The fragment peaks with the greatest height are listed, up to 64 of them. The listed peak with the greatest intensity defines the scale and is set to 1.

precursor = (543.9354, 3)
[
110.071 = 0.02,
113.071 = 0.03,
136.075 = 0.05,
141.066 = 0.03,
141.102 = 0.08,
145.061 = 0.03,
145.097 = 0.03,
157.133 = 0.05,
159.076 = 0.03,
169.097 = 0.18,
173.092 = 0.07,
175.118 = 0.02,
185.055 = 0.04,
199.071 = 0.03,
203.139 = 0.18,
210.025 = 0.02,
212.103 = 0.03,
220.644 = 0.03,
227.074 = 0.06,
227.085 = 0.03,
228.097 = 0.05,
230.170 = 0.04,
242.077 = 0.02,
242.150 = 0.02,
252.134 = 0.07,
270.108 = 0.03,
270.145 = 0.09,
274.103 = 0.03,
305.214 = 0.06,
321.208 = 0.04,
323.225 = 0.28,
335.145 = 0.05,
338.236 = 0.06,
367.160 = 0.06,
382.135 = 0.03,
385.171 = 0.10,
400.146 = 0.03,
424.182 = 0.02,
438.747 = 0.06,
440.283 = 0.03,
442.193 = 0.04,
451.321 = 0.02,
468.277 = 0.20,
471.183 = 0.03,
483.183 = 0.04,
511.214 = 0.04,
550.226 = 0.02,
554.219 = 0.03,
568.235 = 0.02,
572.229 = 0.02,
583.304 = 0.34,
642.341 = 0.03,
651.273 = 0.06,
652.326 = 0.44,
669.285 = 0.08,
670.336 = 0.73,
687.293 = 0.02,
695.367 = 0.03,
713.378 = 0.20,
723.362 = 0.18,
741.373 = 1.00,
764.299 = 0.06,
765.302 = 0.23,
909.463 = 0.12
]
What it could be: {"[TMTpro]-YDSAPATDGSGTAL": 0.85}
Modifications: a TMTpro tag on the N-terminus
Chemical formula: C63[13C]7H109N15[15N]2O27
Calculated mass: 1628.7854 Da
Bond coverage: 6 of 13
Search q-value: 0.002
Observed mass: 1628.784 Da
Residues the ladder does not order: P5-A6, T7-T12, A13-L14
Peak annotations:
203.14  y2
468.28  b1
583.30  b2
670.34  b3
741.37  b4
909.46  b6
652.33  b3-H2O
723.36  b4-H2O
440.28  a1
642.34  a3
713.38  a4
141.07  internal SA-H2O
141.10  internal AP-CO
145.06  internal GS
145.10  internal AT-CO
159.08  internal SA
169.10  internal AP
173.09  internal AT
252.13  internal PAT-H2O
270.15  internal PAT
274.10  internal DSA
385.17  internal PATD
442.19  internal PATDG
136.08  Imm-Y
305.21  intact tag

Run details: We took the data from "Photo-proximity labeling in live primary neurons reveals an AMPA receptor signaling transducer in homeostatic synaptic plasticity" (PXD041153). The analysed material came from Rattus norvegicus. Recorded for this sample: material: primary neurons. The protein sample was treated with trypsin for digestion. Data acquired on Orbitrap Exploris 480. Multiply charged fragments may be listed at their singly charged m/z, since the data were charge-deconvoluted.